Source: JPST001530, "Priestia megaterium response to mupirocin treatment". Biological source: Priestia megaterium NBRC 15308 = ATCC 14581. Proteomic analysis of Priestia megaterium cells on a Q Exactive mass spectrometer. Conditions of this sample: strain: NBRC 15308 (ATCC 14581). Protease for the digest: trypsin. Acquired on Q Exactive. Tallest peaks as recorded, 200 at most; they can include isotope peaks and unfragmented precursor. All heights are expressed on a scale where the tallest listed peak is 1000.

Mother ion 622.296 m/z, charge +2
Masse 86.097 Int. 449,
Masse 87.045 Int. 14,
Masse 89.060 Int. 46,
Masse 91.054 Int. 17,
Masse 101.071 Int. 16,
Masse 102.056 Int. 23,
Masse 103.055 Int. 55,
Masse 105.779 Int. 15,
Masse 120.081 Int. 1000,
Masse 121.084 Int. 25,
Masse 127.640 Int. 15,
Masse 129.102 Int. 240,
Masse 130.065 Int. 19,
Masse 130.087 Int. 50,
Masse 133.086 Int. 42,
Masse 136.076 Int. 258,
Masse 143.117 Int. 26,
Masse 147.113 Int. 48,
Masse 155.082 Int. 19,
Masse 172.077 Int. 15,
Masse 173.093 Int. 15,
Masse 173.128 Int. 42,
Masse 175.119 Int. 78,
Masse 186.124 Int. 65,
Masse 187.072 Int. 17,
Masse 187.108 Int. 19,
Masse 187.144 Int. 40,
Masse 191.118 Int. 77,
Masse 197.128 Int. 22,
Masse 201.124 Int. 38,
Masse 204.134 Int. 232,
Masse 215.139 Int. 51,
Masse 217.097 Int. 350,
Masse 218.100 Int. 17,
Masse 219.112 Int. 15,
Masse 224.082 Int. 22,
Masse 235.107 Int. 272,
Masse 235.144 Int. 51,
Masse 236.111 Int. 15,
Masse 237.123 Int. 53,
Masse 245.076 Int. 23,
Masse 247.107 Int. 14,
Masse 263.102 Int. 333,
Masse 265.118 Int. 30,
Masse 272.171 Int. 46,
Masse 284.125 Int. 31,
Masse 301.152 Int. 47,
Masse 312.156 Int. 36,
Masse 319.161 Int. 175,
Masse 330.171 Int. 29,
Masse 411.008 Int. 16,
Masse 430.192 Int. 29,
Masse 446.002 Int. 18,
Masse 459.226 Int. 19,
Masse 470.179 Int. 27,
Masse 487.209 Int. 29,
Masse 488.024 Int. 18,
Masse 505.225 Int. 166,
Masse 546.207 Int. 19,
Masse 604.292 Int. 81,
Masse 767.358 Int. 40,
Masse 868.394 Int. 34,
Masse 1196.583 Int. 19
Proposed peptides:
#1 FDLTYVGEDGK (prob. 99%)
Calculated monoisotopic mass: 1242.5768 Da
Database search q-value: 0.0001
From protein: Threonine--tRNA ligase (thrS, A0A0B6AR13)
Residues: 503-513
Precursor neutral mass: 1242.577 Da
Peak assignments: 86.097 = imm. L/I | 102.056 = imm. E | 120.081 = imm. F | 121.084 = imm. F isotope | 129.102 = y1-H2O | 130.087 = y1-NH3 | 136.076 = imm. Y | 147.113 = y1 | 186.124 = y2-H2O | 187.072 = int GE | 187.108 = y2-NH3 | 187.144 = int LT-CO | 197.128 = int LT-H2O | 204.134 = y2 | 215.139 = int LT | 235.107 = a2 | 236.111 = a2 isotope | 237.123 = int TY-CO | 245.076 = int ED | 247.107 = int TY-H2O | 263.102 = b2 | 265.118 = int TY | 301.152 = y3-H2O | 319.161 = y3 | 430.192 = y4-H2O | 459.226 = b4-H2O | 487.209 = y5-H2O | 505.225 = y5 | 604.292 = y6 | 767.358 = y7